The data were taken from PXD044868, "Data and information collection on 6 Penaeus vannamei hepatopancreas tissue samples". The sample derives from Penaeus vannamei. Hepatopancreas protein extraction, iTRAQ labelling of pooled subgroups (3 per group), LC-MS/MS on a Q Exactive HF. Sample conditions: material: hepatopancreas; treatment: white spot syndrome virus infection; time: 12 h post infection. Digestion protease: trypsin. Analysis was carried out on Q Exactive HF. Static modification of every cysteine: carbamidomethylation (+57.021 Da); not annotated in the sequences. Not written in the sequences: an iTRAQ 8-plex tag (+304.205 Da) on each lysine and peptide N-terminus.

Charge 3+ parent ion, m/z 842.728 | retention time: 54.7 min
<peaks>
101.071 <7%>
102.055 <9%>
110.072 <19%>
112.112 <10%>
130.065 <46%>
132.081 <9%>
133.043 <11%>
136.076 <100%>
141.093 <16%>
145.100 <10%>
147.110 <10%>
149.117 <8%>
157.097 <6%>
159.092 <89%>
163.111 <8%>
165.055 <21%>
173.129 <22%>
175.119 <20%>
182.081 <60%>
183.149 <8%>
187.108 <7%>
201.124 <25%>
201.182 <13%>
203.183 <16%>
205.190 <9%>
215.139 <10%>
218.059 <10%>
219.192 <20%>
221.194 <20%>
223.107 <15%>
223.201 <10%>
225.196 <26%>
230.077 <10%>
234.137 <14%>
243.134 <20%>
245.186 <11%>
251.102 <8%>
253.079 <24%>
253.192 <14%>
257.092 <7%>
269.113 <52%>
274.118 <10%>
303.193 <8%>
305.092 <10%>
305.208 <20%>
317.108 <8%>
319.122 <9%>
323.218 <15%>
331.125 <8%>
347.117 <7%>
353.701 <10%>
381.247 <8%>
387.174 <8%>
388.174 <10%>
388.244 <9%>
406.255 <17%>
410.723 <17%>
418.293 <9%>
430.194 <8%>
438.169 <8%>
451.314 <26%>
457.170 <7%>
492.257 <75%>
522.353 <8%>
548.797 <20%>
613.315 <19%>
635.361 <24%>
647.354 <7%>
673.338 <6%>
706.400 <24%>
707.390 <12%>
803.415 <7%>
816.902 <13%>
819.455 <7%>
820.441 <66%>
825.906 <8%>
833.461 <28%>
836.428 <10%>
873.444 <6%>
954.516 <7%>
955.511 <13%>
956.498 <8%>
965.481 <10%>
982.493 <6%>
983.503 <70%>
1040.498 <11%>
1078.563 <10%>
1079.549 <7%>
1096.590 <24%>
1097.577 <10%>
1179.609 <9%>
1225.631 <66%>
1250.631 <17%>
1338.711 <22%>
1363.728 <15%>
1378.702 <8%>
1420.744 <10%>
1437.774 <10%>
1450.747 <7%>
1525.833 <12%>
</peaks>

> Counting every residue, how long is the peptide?
19 amino acid residues.

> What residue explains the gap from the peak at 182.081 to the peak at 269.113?
A difference of 87.032 is observed; it matches serine (S), residue mass 87.032.

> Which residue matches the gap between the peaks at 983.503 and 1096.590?
The gap equals 113.087 and corresponds to leucine or isoleucine (L/I), which has a residue mass of 113.084.

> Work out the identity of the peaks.
Imm-Q = 101.071, Imm-E = 102.055, Imm-C(cam) = 133.043, Imm-Y = 136.076, Imm-W = 159.092, y1+ = 182.081, y2-H2O+ = 251.102, y2+ = 269.113, int(SGC) = 305.092, cleaved tag = 305.208, int(NDS) = 317.108, int(TND) = 331.125, b1+ = 406.255, int(VTND) = 430.194, b3+ = 635.361, b4+ = 706.400, b5-NH3+ = 803.415, b5+ = 820.441, a6+ = 955.511, b6-H2O+ = 965.481, b6+ = 983.503, b7-H2O+ = 1078.563, b7-NH3+ = 1079.549, b7+ = 1096.590, b8+ = 1225.631, b9+ = 1338.711, b10-NH3+ = 1420.744, b10+ = 1437.774

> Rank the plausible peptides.
1) TTQANYLEIVTNDSGCWSY | near certain, 99%

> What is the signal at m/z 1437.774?
The ion at m/z 1437.774 is b10+, corresponding to the first 10 residues (TTQANYLEIV), charge 1+.

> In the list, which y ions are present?
y1 and y2.

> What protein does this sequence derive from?
Metalloendopeptidase (C7M84_020532, A0A3R7QAF3), residues 108 to 126.